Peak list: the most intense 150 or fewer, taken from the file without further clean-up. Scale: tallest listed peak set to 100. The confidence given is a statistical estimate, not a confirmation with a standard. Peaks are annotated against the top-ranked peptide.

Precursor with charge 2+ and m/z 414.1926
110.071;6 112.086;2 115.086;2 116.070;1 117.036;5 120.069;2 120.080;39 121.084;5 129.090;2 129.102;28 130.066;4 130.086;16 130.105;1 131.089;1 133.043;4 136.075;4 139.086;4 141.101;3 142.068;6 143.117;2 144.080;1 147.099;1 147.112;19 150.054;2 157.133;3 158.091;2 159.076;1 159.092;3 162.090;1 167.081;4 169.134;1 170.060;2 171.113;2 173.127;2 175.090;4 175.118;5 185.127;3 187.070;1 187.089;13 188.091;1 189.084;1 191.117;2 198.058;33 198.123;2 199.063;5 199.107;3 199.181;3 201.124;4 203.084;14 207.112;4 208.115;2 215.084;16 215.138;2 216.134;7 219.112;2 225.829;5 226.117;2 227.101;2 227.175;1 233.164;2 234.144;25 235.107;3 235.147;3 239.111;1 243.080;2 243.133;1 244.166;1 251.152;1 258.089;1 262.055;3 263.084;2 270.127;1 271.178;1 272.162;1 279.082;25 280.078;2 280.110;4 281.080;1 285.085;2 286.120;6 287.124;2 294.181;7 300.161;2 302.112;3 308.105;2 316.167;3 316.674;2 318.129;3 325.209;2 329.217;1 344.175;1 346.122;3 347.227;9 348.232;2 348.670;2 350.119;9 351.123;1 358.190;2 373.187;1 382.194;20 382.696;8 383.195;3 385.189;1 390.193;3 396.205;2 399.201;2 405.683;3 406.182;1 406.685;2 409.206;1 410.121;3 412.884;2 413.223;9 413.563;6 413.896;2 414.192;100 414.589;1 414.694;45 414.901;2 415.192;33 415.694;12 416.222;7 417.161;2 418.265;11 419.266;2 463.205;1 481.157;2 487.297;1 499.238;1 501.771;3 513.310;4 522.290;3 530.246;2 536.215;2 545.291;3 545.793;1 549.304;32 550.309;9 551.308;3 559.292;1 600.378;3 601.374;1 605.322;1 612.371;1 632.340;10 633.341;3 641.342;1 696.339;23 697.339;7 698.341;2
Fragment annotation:
147.112,y1 +K
234.144,y2 +S
347.227,y3 +L
418.265,y4 +A
549.304,y5 +M
696.339,y6 +M[Oxidation]
348.670,y6^2+
279.082,b2 +MM[Oxidation]
410.121,b3 +M
481.157,b4 +A
129.102,y1-18
130.086,y1-17
216.134,y2-18
329.217,y3-18
201.124,y4-17^2+
632.340,y6-64
316.674,y6-64^2+
215.084,b2-64
346.122,b3-64
417.161,b4-64
530.246,b5-64
382.194,precursor-64^2+
405.683,precursor-17^2+
414.192,precursor^2+
316.167,internal MAL
350.119,internal M[Oxidation]MA
463.205,internal M[Oxidation]MAL
130.105,y1-18 isotope
131.089,y1-17 isotope
235.147,y2 isotope
348.232,y3 isotope
351.123,internal M[Oxidation]MA isotope
382.696,precursor-64^2+ isotope
383.195,precursor-64^2+ 2nd isotope
406.182,precursor-17^2+ isotope
414.694,precursor^2+ isotope
415.192,precursor^2+ 2nd isotope
415.694,precursor^2+ 3rd isotope
419.266,y4 isotope
550.309,y5 isotope
551.308,y5 2nd isotope
633.341,y6-64 isotope
697.339,y6 isotope
698.341,y6 2nd isotope
Matches:
1. MM[Oxidation]MALSK 0.98
Modified residues: oxidation on M2
Precursor mass error: -5.4 ppm
Backbone bonds with an ion: 6 of 6
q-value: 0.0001
Source protein: SWI/SNF-related matrix-associated actin-dependent regulator of chromatin subfamily B member 1 (SMARCB1, Q12824)
Protein positions: 2-8
Species: Homo sapiens
Residues whose order the peaks leave open: none

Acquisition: The sample was obtained from Homo sapiens. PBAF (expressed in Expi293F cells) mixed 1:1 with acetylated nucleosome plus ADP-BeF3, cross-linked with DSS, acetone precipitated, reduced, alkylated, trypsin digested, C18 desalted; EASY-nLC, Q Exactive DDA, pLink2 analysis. Conditions of this sample: strain: Expi293F; material: purified recombinant PBAF complex bound to acetylated nucleosome; treatment: DSS cross-linking with ADP-BeF3. The protease here was trypsin. Mass spectrometer: Q Exactive. Fragmentation method: HCD.